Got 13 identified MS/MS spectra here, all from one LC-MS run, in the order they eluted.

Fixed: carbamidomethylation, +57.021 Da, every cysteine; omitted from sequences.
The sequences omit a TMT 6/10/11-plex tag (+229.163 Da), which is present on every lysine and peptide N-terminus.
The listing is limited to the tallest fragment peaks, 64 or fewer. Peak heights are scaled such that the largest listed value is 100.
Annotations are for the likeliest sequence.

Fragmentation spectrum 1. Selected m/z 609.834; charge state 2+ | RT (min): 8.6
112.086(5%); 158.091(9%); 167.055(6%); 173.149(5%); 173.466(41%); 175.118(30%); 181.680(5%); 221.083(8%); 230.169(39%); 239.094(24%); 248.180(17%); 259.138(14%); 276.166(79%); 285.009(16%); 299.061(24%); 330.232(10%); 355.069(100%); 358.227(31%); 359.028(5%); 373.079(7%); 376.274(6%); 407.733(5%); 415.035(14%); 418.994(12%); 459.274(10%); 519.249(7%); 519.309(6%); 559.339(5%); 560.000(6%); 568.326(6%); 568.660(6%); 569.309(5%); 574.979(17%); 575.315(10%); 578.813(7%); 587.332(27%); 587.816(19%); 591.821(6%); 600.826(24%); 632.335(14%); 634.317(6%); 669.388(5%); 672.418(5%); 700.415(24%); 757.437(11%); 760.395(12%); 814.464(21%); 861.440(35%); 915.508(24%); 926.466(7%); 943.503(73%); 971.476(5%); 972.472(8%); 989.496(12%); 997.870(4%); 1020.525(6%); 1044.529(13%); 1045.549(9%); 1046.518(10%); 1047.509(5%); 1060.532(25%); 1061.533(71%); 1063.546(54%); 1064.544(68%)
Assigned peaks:
175.12	y1 +R
276.17	y2 +T
519.25	y5 +GGE
632.34	y6 +L
760.40	y7 +Q
861.44	y8 +T
358.23	b1 +Q
459.27	b2 +T
587.33	b3 +Q
700.42	b4 +L
757.44	b5 +G
814.46	b6 +G
943.50	b7 +E
158.09	y1-NH3
259.14	y2-NH3
926.47	b7-NH3
330.23	a1
559.34	a3
672.42	a4
915.51	a7
600.83	p-H2O^2+
112.09	R-NH3 immonium
230.17	cleaved tag
ID: QTQLGGETR
Conf.: 0.99
Chemical formula: C47[13C]4H88N15[15N]O18

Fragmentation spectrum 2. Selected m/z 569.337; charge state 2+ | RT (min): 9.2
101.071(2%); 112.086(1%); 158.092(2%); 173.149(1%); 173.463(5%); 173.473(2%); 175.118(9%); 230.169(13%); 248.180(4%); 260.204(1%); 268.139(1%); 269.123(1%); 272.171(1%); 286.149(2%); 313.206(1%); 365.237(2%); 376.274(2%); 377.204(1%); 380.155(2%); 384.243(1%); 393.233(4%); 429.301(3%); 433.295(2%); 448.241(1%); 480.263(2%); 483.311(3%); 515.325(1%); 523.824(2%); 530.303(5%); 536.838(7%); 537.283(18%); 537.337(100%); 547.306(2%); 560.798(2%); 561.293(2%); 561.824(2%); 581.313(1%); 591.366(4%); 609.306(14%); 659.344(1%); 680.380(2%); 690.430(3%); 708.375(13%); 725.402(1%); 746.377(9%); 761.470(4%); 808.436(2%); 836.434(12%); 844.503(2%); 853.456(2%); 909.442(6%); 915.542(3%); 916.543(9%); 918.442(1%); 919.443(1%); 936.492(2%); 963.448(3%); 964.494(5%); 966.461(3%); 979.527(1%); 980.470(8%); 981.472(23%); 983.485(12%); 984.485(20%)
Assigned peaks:
376.27	y1 +K
433.30	y2 +G
591.37	y4 +GT
690.43	y5 +V
761.47	y6 +A
377.20	b1 +M[Oxidation]
448.24	b2 +A
547.31	b3 +V
384.24	b2-CH4SO
483.31	b3-CH4SO
537.34	p-CH4SO^2+
230.17	cleaved tag
ID: M[Oxidation]AVGTGK
Conf.: 0.90
Chemical formula: C43[13C]8H90N10[15N]2O14S

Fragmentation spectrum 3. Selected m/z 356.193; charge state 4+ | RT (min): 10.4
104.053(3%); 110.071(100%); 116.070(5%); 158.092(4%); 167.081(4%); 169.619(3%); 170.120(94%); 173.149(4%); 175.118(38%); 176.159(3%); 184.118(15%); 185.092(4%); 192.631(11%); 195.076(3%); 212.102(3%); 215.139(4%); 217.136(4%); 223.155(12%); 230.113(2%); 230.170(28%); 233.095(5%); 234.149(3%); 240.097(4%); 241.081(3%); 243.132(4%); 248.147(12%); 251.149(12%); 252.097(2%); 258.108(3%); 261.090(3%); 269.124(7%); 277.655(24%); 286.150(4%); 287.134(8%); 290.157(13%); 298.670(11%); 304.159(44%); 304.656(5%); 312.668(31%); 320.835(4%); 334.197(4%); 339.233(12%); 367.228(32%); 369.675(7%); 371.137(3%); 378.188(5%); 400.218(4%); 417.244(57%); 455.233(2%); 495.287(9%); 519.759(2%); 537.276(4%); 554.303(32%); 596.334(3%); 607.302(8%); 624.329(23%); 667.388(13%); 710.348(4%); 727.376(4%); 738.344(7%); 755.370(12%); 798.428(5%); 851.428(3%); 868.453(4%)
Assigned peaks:
175.12	y1 +R
304.16	y2 +E
417.24	y3 +I
554.30	y4 +H
277.66	y4^2+
667.39	y5 +L
334.20	y5^2+
798.43	y6 +M
367.23	b1 +H
184.12	b1^2+
495.29	b2 +Q
248.15	b2^2+
624.33	b3 +E
312.67	b3^2+
755.37	b4 +M
378.19	b4^2+
868.45	b5 +L
158.09	y1-NH3
286.15	y2-H2O
287.13	y2-NH3
400.22	y3-NH3
537.28	y4-NH3
455.23	y7-H2O^2+
519.76	y8-NH3^2+
607.30	b3-NH3
738.34	b4-NH3
369.68	b4-NH3^2+
851.43	b5-NH3
339.23	a1
596.33	a3
727.38	a4
215.14	internal-IE-CO
223.16	internal-LH-CO
230.11	internal-QE-CO
233.10	internal-EM-CO
240.10	internal-QE-H2O
243.13	internal-IE
251.15	internal-LH
258.11	internal-QE
261.09	internal-EM
104.05	M immonium
110.07	H immonium
230.17	cleaved tag
ID: HQEMLHIER
Conf.: 0.99
Chemical formula: C58[13C]4H101N18[15N]O17S

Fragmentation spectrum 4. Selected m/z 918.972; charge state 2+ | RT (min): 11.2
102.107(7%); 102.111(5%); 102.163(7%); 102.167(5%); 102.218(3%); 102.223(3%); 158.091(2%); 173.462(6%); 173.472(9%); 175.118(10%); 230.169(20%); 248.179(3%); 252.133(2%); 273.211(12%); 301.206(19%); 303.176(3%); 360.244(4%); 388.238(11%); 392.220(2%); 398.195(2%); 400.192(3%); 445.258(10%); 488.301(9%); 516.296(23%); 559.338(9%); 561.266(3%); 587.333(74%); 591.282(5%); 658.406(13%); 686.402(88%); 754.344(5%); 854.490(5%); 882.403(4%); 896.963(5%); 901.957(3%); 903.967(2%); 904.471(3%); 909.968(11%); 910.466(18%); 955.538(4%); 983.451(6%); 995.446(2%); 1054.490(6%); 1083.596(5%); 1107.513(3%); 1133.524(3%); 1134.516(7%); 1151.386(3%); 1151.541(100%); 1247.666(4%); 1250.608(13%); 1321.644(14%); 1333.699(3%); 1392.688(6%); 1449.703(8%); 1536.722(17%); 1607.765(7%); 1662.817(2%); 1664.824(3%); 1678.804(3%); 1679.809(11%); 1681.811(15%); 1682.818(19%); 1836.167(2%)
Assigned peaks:
175.12	y1 +R
303.18	y2 +Q
591.28	y5 +SSN
754.34	y6 +Y
882.40	y7 +Q
983.45	y8 +T
1054.49	y9 +A
1151.54	y10 +P
1250.61	y11 +V
1321.64	y12 +A
1392.69	y13 +A
1449.70	y14 +G
1536.72	y15 +S
301.21	b1 +A
388.24	b2 +S
445.26	b3 +G
516.30	b4 +A
587.33	b5 +A
686.40	b6 +V
854.49	b8 +PA
955.54	b9 +T
1083.60	b10 +Q
1333.70	b12 +YS
1662.82	b15 +SNQ
158.09	y1-NH3
400.19	y3-NH3
1133.52	y10-H2O
1134.52	y10-NH3
273.21	a1
360.24	a2
488.30	a4
559.34	a5
658.41	a6
909.97	p-H2O^2+
910.47	p-NH3^2+
561.27	internal-PATQY
230.17	cleaved tag
ID: ASGAAVPATQYSSNQR
Conf.: 0.99
Chemical formula: C74[13C]4H126N23[15N]O27

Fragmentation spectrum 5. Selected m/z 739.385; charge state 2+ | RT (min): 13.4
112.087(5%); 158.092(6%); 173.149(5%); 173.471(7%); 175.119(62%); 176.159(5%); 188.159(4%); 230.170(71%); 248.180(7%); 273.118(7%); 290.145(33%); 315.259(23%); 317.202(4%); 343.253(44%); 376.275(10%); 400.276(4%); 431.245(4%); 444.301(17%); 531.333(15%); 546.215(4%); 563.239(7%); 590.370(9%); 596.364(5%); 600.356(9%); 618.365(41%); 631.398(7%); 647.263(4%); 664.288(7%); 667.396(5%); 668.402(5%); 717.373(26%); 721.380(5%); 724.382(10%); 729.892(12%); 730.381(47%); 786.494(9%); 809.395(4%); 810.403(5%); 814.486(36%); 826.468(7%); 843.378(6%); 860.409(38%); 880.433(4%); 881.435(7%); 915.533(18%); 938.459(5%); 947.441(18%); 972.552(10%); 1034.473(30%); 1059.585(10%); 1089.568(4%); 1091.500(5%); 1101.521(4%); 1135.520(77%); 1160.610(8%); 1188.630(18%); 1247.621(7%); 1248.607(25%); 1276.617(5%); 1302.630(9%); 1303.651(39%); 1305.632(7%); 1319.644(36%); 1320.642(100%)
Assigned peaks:
175.12	y1 +R
290.15	y2 +D
563.24	y5 +GSE
664.29	y6 +T
860.41	y8 +PV
947.44	y9 +S
1034.47	y10 +S
1135.52	y11 +T
343.25	b1 +L
444.30	b2 +T
531.33	b3 +S
618.37	b4 +S
814.49	b6 +PV
915.53	b7 +T
972.55	b8 +G
1059.59	b9 +S
1188.63	b10 +E
1303.65	b11 +D
158.09	y1-NH3
273.12	y2-NH3
546.22	y5-NH3
647.26	y6-NH3
843.38	y8-NH3
600.36	b4-H2O
315.26	a1
590.37	a4
786.49	a6
730.38	p-H2O^2+
112.09	R-NH3 immonium
230.17	cleaved tag
ID: LTSSPVTGSEDR
Conf.: 0.99
Chemical formula: C58[13C]4H105N16[15N]O24

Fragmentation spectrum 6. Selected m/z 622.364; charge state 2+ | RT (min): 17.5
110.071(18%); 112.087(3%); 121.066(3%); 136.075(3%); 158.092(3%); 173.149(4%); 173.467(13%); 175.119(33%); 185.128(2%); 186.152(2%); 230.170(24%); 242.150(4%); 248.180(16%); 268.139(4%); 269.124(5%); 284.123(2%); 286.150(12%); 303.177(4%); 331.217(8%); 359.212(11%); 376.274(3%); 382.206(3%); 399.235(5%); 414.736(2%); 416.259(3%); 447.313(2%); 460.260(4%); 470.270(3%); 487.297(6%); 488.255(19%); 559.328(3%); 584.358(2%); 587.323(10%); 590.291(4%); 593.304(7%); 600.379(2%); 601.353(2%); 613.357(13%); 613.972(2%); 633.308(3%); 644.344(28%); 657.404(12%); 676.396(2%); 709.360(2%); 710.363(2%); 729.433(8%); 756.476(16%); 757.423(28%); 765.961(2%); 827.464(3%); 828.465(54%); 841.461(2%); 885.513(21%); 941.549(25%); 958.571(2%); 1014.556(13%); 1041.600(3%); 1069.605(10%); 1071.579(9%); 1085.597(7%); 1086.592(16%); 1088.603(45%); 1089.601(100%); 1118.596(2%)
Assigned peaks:
175.12	y1 +R
303.18	y2 +Q
416.26	y3 +L
487.30	y4 +A
600.38	y5 +I
657.40	y6 +G
756.48	y7 +V
885.51	y8 +E
359.21	b1 +E
488.26	b2 +E
587.32	b3 +V
644.34	b4 +G
757.42	b5 +I
828.47	b6 +A
941.55	b7 +L
1069.61	b8 +Q
158.09	y1-NH3
286.15	y2-NH3
399.24	y3-NH3
470.27	y4-NH3
331.22	a1
460.26	a2
559.33	a3
729.43	a5
613.36	p-H2O^2+
185.13	internal-IA
242.15	internal-LQ
112.09	R-NH3 immonium
230.17	cleaved tag
ID: EEVGIALQR
Conf.: 0.99
Chemical formula: C51[13C]4H95N14[15N]O17

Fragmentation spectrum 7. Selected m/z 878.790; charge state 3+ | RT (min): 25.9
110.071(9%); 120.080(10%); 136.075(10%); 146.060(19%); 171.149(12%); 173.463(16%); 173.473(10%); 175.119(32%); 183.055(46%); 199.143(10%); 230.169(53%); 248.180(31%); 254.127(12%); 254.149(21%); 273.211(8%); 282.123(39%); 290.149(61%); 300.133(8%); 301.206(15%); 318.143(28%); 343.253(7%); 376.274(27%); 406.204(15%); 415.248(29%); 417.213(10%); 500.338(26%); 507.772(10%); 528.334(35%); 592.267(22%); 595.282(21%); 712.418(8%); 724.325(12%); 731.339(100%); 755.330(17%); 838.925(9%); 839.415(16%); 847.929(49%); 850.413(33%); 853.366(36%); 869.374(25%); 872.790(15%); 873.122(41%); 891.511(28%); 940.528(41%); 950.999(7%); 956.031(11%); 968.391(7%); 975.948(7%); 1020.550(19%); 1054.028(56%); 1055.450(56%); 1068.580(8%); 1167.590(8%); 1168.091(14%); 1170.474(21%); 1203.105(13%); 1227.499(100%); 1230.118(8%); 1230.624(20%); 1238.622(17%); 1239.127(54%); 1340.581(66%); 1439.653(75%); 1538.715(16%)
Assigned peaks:
175.12	y1 +R
595.28	y5
724.33	y6 +E
853.37	y7 +E
968.39	y8 +D
847.93	y12^2+
1054.03	y16^2+
1167.59	y18^2+ +NL
301.21	b1 +A
415.25	b2 +N
528.33	b3 +L
712.42	b5 +PS
940.53	b7 +ID
1068.58	b8 +Q
891.51	b12^2+
956.03	b13^2+ +E
1020.55	b14^2+ +E
1230.62	b18^2+
838.93	y12-H2O^2+
839.42	y12-NH3^2+
273.21	a1
500.34	a3
872.79	p-H2O^3+
873.12	p-NH3^3+
120.08	F immonium
230.17	cleaved tag
1168.09	y18^2+ M+1
ID: ANLPSIDQLQKDEEGFSER
Conf.: 0.90
Chemical formula: C108[13C]8H186N28[15N]2O39

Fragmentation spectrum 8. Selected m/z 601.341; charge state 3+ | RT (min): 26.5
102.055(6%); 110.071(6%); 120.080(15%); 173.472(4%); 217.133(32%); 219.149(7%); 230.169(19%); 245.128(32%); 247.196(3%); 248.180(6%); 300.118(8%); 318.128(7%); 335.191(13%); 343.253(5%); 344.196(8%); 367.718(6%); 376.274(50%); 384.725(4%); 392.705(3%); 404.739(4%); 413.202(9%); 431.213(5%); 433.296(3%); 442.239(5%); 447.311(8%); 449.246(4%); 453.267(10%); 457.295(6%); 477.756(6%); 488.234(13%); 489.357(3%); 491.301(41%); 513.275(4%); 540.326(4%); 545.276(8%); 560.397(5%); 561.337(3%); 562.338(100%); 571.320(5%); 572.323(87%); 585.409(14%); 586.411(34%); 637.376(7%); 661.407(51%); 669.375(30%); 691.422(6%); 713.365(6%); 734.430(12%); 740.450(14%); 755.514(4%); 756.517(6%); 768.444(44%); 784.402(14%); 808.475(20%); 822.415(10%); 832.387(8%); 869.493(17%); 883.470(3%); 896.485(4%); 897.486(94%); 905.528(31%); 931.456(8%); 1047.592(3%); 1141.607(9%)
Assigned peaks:
376.27	y1 +K
491.30	y2 +D
562.34	y3 +A
661.41	y4 +V
808.48	y5 +F
404.74	y5^2+
905.53	y6 +P
453.27	y6^2+
449.25	y10^3+
343.25	b1 +L
457.30	b2 +N
572.32	b3 +D
669.38	b4 +P
768.44	b5 +V
897.49	b6 +E
1141.61	b8 +PF
740.45	a5
869.49	a6
217.13	internal-PF-CO
245.13	internal-PF
344.20	internal-PFV
102.06	E immonium
120.08	F immonium
230.17	cleaved tag
ID: LNDPVEPFVADK
Conf.: 0.99
Chemical formula: C77[13C]8H134N16[15N]2O24

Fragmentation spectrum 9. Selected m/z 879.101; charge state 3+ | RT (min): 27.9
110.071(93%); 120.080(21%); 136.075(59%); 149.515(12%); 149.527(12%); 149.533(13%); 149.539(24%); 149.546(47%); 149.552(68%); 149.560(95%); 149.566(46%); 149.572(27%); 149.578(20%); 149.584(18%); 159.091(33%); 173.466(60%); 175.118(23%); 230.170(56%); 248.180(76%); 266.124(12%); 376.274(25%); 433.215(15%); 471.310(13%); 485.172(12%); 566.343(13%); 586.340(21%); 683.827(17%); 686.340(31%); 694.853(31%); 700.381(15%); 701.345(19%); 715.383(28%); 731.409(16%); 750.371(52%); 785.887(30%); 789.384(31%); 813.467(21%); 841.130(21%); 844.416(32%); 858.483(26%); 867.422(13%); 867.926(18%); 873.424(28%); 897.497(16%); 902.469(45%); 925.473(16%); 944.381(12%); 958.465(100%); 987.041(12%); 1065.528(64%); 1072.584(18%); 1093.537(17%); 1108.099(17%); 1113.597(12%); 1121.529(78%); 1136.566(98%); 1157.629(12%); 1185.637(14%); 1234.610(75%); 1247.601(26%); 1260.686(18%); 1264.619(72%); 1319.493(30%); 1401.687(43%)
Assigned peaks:
175.12	y1 +R
433.22	y4 +NSG
789.38	y7 +NLE
902.47	y8 +L
1065.53	y9 +Y
1136.57	y10 +A
1264.62	y11 +Q
1401.69	y12 +H
701.35	y12^2+
471.31	b2 +QI
586.34	b3 +D
715.38	b4 +E
844.42	b5 +E
958.47	b6 +N
1121.53	b7 +Y
1234.61	b8 +L
686.34	b9^2+ +H
750.37	b10^2+ +Q
785.89	b11^2+ +A
867.42	b12^2+ +Y
1247.60	y11-NH3
1093.54	b16-NH3^2+
873.42	p-NH3^3+
266.12	internal-HQ
110.07	H immonium
136.08	Y immonium
230.17	cleaved tag
867.93	b12^2+ M+1
ID: QIDEENYLHQAYLNLENSGR
Conf.: 0.99
Chemical formula: C111[13C]4H176N31[15N]O39

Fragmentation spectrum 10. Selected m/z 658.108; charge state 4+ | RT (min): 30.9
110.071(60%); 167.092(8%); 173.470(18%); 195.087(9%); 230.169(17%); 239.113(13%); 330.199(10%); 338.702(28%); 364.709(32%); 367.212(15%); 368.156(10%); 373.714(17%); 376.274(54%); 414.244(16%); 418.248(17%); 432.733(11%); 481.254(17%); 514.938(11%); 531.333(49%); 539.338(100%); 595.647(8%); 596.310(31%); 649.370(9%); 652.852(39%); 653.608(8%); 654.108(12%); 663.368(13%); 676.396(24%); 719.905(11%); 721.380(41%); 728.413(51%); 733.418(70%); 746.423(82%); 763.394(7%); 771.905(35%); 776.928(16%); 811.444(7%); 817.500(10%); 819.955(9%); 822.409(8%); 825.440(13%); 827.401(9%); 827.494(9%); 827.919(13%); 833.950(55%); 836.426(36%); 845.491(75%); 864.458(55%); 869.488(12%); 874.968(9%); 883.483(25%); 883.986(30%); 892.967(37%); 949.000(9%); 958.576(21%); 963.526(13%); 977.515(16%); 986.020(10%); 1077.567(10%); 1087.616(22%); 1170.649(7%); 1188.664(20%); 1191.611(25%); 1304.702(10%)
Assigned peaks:
376.27	y1 +K
539.34	y2 +Y
676.40	y3 +H
338.70	y3^2+
733.42	y4 +G
367.21	y4^2+
864.46	y5 +M
432.73	y5^2+
963.53	y6 +V
1077.57	y7 +N
1191.61	y8 +N
596.31	y8^2+
1304.70	y9 +I
652.85	y9^2+
721.38	y10^2+ +H
481.25	y10^3+
771.91	y11^2+ +T
514.94	y11^3+
836.43	y12^2+ +E
892.97	y13^2+ +I
595.65	y13^3+
986.02	y15^2+ +SV
418.25	b2 +ST
531.33	b3 +L
746.42	b5 +QS
845.49	b6 +V
958.58	b7 +I
1087.62	b8 +E
1188.66	b9 +T
663.37	b10^2+ +H
719.91	b11^2+ +I
776.93	b12^2+ +N
833.95	b13^2+ +N
883.48	b14^2+ +V
949.00	b15^2+ +M
977.52	b16^2+ +G
763.39	y11-NH3^2+
827.92	y12-NH3^2+
728.41	b5-H2O
1170.65	b9-H2O
825.44	b13-NH3^2+
874.97	b14-NH3^2+
817.50	a6
653.61	p-H2O^4+
167.09	internal-GH-CO
195.09	internal-GH
239.11	internal-TH
368.16	internal-ETH
110.07	H immonium
230.17	cleaved tag
883.99	b14^2+ M+1
ID: STLQSVIETHINNVMGHYK
Conf.: 0.99
Chemical formula: C110[13C]8H191N29[15N]2O34S

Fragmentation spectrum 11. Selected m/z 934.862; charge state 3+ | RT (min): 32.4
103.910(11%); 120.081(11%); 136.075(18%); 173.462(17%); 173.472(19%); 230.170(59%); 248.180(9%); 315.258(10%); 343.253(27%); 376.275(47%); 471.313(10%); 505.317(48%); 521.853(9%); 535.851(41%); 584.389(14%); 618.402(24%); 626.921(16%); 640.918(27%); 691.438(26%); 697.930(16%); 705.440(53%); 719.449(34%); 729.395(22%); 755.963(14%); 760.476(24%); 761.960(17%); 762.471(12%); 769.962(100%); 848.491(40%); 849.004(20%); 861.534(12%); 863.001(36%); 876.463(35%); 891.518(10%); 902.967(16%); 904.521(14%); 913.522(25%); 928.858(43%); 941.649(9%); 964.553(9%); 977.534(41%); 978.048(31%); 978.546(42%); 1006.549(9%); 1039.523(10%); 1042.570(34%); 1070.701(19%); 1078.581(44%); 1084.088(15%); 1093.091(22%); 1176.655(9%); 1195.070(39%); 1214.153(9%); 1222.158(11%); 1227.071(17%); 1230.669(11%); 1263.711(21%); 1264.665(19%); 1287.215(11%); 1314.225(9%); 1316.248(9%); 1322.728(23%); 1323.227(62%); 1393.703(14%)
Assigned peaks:
376.28	y1 +K
505.32	y2 +E
618.40	y3 +I
719.45	y4 +T
848.49	y5 +E
977.53	y6 +E
1078.58	y7 +T
1264.67	y8 +W
1393.70	y9 +E
1230.67	y16^2+
343.25	b1 +L
471.31	b2 +Q
941.65	b4 +LK
1070.70	b5 +E
535.85	b5^2+
640.92	b7^2+ +PL
705.44	b8^2+ +E
769.96	b9^2+ +E
863.00	b10^2+ +W
913.52	b11^2+ +T
978.05	b12^2+ +E
1042.57	b13^2+ +E
1093.09	b14^2+ +T
1214.15	b16^2+ +IE
1222.16	y16-NH3^2+
904.52	b11-H2O^2+
1084.09	b14-H2O^2+
315.26	a1
928.86	p-H2O^3+
230.17	cleaved tag
978.55	b12^2+ M+1
ID: LQLKEPLEEWTEETIEK
Conf.: 0.99
Chemical formula: C119[13C]12H211N24[15N]3O39

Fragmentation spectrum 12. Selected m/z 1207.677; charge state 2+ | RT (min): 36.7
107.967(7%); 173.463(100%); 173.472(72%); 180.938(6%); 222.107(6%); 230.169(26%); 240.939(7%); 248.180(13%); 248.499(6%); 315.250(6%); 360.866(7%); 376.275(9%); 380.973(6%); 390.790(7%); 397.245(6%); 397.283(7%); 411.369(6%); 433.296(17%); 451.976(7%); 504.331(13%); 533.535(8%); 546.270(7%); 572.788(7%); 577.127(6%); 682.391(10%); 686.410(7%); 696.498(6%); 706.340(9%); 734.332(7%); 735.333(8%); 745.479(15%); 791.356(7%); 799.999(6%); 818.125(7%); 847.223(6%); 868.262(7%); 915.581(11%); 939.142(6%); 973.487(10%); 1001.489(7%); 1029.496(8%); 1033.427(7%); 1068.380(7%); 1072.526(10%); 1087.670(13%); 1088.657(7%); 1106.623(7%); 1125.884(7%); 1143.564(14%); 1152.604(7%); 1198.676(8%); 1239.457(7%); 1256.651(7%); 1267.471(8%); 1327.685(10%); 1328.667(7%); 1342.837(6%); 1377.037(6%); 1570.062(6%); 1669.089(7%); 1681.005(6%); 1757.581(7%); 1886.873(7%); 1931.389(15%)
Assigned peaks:
376.28	y1 +K
433.30	y2 +G
504.33	y3 +A
745.48	y6 +GAI
915.58	y8 +GL
1087.67	y10 +TA
1342.84	y13 +ALA
1681.01	y17
546.27	b4
734.33	b6 +GM
791.36	b7 +G
1001.49	b9 +PL
1072.53	b10 +A
1143.56	b11 +A
1256.65	b12 +L
1327.69	b13 +A
706.34	a6
1198.68	p-H2O^2+
230.17	cleaved tag
ID: DGSGGMGPLAALATAGLGAIAGK
Conf.: 0.99
Chemical formula: C99[13C]8H182N26[15N]2O32S

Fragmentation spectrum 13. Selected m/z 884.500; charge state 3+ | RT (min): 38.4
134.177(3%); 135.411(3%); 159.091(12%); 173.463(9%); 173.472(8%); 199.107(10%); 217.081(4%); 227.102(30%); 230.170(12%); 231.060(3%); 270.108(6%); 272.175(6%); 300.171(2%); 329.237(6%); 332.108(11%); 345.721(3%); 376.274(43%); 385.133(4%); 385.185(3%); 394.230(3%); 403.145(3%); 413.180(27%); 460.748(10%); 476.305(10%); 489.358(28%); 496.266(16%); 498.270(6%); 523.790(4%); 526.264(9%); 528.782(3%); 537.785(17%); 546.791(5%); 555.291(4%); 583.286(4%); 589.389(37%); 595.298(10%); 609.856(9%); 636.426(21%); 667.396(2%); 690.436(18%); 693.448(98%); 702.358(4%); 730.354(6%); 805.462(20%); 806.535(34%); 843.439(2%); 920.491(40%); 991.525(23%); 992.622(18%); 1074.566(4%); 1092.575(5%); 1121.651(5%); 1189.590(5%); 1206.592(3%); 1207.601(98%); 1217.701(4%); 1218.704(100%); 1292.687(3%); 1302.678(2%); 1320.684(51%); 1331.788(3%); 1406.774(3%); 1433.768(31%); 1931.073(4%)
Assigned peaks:
376.27	y1 +K
489.36	y2 +I
636.43	y3 +F
693.45	y4 +G
806.54	y5 +L
1121.65	y7 +EW
1218.70	y8 +P
609.86	y8^2+
1331.79	y9 +I
329.24	b1 +V
476.31	b2 +F
589.39	b3 +I
690.44	b4 +T
805.46	b5 +D
920.49	b6 +D
991.53	b7 +A
1092.58	b8 +T
1207.60	b9 +D
1320.68	b10 +L
1433.77	b11 +I
1074.57	b8-H2O
1189.59	b9-H2O
1302.68	b10-H2O
1292.69	a10
199.11	internal-PE-CO
217.08	internal-TD
227.10	internal-PE
231.06	internal-DD
272.18	internal-WL-CO
300.17	internal-WL
332.11	internal-TDD
403.15	internal-TDDA
413.18	internal-PEW
526.26	internal-IPEW
583.29	internal-PEWLG
730.35	internal-PEWLGF
159.09	W immonium
230.17	cleaved tag
ID: VFITDDATDLIPEWLGFIK
Conf.: 0.90
Chemical formula: C121[13C]8H197N23[15N]2O34

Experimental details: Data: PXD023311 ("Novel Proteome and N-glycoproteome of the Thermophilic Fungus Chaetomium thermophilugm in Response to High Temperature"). In terms of species, the sample is from Thermochaetoides thermophila. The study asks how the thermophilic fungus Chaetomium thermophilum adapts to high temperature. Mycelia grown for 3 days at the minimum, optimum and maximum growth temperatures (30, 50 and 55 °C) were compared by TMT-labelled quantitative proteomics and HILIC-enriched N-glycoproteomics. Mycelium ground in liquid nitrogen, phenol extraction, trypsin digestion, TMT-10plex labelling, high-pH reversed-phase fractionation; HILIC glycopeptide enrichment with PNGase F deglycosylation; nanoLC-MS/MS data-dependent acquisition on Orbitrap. Enzyme: trypsin. Mass spectrometer: Q Exactive Plus. Fragmentation method: HCD.